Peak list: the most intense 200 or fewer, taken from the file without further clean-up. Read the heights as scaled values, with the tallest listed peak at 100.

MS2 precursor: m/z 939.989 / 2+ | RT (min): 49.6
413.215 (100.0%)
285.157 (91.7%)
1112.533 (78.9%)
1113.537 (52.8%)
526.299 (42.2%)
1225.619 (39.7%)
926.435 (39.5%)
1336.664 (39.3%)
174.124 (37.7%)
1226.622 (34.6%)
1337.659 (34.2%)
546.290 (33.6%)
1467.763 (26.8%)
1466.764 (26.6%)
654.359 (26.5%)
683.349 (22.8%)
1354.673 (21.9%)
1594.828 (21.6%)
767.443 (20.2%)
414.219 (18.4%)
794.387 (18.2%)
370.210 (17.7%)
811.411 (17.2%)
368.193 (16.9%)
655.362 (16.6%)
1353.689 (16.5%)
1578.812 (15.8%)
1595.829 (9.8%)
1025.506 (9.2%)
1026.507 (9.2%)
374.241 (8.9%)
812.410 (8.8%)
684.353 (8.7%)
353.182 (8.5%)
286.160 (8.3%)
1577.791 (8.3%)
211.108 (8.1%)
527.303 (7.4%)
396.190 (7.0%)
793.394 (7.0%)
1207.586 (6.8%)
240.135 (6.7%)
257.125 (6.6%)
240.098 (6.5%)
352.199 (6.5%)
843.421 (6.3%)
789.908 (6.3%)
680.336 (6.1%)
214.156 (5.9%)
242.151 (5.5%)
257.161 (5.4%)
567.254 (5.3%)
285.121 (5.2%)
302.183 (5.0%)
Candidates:
#1 (+57.02)-VQQLQISVDQHGDNLK, probability 70%
Observed mass: 1877.963 Da
Peak identities:
b3: 413.215
b2: 285.157
y10: 1112.533
y10 iso1: 1113.537
b4: 526.299
y11: 1225.619
y8: 926.435
y12-17: 1336.664
y11 iso1: 1226.622
y12-17 iso1: 1337.659
y5: 546.290
y13 iso1: 1467.763
y13: 1466.764
b5: 654.359
y6: 683.349
y14: 1594.828
b6: 767.443
b3 iso1: 414.219
y7-17: 794.387
int. QQL: 370.210
y7: 811.411
b5 iso1: 655.362
y12: 1353.689
y14 iso1: 1595.829
y9: 1025.506
y9 iso1: 1026.507
y3: 374.241
y7 iso1: 812.410
y6 iso1: 684.353
b2 iso1: 286.160
y14-17: 1577.791
b4 iso1: 527.303
b3-17: 396.190
y7-18: 793.394
int. QQ: 257.125
int. QL-28: 214.156
int. QL: 242.151
a2: 257.161

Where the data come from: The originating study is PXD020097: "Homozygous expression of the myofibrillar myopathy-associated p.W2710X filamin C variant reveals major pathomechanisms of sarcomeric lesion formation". The sample was prepared from Mus musculus. Sample details: material: soleus muscle fiber sarcoplasm, laser-microdissected; extract: tryptic digest. Digestion was done with trypsin. Acquisition instrument: Q Exactive.